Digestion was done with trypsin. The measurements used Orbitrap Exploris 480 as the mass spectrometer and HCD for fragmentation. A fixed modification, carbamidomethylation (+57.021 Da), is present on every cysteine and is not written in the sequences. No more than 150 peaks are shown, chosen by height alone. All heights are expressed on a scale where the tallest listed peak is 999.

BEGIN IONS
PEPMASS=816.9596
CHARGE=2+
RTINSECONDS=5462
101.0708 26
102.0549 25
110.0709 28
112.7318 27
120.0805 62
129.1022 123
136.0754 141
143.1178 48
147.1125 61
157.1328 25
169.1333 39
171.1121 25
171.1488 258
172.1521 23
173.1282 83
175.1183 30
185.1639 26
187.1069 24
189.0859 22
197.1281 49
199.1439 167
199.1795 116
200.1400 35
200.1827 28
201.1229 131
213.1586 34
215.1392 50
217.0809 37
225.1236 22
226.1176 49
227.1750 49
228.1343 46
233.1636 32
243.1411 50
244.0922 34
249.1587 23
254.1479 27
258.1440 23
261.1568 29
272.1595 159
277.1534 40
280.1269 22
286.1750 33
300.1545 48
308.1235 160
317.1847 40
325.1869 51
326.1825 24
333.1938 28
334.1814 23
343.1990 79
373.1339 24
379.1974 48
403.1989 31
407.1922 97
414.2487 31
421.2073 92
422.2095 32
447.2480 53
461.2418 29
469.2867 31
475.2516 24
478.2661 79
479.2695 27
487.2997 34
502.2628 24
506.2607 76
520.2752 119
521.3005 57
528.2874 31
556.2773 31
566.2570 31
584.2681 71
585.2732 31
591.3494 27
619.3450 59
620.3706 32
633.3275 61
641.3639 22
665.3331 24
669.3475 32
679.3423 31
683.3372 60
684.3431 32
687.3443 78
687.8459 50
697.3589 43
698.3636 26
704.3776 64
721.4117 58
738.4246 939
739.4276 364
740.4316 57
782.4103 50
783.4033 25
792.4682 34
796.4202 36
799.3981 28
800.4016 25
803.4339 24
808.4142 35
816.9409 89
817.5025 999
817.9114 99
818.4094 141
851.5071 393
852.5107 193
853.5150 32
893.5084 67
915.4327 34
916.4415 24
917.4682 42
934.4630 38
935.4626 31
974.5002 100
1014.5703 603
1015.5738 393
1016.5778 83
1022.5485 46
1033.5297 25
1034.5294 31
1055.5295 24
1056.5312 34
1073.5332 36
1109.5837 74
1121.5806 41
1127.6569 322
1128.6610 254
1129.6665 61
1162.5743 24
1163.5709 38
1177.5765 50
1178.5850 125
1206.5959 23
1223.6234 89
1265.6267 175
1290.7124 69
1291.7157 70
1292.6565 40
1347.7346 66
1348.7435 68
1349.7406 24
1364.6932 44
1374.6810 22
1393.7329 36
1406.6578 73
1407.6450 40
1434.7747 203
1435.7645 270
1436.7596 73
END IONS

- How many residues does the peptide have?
  Residue count: 15.

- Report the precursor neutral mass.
  1631.905 Da [(m/z − 1.00728) × 2].

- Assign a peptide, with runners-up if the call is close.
  VVSGYLYLPLNAPAR
Reliability: confident, 99%

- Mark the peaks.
  136.0754: Imm-Y, 171.1488: a2, 172.1521: a2 isotope, 175.1183: y1, 187.1069: internal VS, 199.1439: b2, 200.1400: internal LN-CO, 228.1343: internal LN, 249.1587: internal YL-CO, 277.1534: internal YL, 286.1750: b3, 308.1235: internal SGY, 325.1869: b4-H2O, 326.1825: y3-NH3, 343.1990: b4, 407.1922: internal VSGY, 414.2487: y4, 421.2073: internal SGYL, 422.2095: internal SGYL isotope, 478.2661: a5, 479.2695: a5 isotope, 506.2607: b5, 528.2874: y5, 591.3494: a6, 619.3450: b6, 641.3639: y6, 738.4246: y7, 739.4276: y7 isotope, 740.4316: y7 2nd isotope, 782.4103: b7, 851.5071: y8, 852.5107: y8 isotope, 853.5150: y8 2nd isotope, 1014.5703: y9, 1015.5738: y9 isotope, 1016.5778: y9 2nd isotope, 1127.6569: y10, 1128.6610: y10 isotope, 1129.6665: y10 2nd isotope, 1290.7124: b12, 1291.7157: b12 isotope, 1347.7346: y12, 1348.7435: y12 isotope, 1349.7406: y12 2nd isotope, 1434.7747: y13

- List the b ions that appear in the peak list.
  b2, b3, b4, b5, b6, b7 and b12.

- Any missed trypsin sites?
  None.